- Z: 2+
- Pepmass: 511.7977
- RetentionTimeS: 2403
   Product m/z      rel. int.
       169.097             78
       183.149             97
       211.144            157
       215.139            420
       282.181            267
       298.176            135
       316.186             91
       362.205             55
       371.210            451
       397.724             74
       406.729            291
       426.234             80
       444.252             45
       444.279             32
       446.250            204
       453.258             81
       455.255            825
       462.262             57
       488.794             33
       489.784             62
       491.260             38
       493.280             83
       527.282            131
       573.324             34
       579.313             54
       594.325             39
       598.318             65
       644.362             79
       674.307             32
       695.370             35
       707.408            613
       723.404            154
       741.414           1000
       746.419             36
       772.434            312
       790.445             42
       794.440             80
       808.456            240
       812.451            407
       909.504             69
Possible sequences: {"IPAPAEKTPV": "secure"}
Calculated monoisotopic mass: 1021.5808 Da
Error: +0.0 ppm
Share of listed intensity explained: 89%
Cleavages seen: 9 of 9
Source protein: Histone H1.3 (H1-3, P16402)
Residues: 11-20
Protein's organism: Homo sapiens
Measured neutral mass: 1021.581 Da
Order not shown by the fragments: none
Explained peaks: int. PA at 169.10, a2 at 183.15, b2 at 211.14, y2 at 215.14, b3 at 282.18, y3-H2O at 298.18, y3 at 316.19, y7-H2O^2+ at 362.21, y7^2+ at 371.21, y8-H2O^2+ at 397.72, y8^2+ at 406.73, int. PAEK at 426.23, b9-H2O^2+ at 444.25, y4 at 444.28, y9-H2O^2+ at 446.25, b9^2+ at 453.26, y9^2+ at 455.26, int. PAEKT at 527.28, y5 at 573.32, b6 at 579.31, int. PAPAEK at 594.33, y6 at 644.36, b7 at 707.41, y7-H2O at 723.40, y7 at 741.41, b8-H2O at 790.45, y8-H2O at 794.44, b8 at 808.46, y8 at 812.45, y9 at 909.50

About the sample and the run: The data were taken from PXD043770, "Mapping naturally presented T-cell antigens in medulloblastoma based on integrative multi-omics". Sample species: Homo sapiens. Experimental condition: material: brain tumor tissue; clinical group: medulloblastoma; extract: HLA class I immunoprecipitation (W6/32). No enzymatic digestion preceded the measurement of these peptides. MS/MS on Orbitrap Fusion Lumos, fragmentation by CID.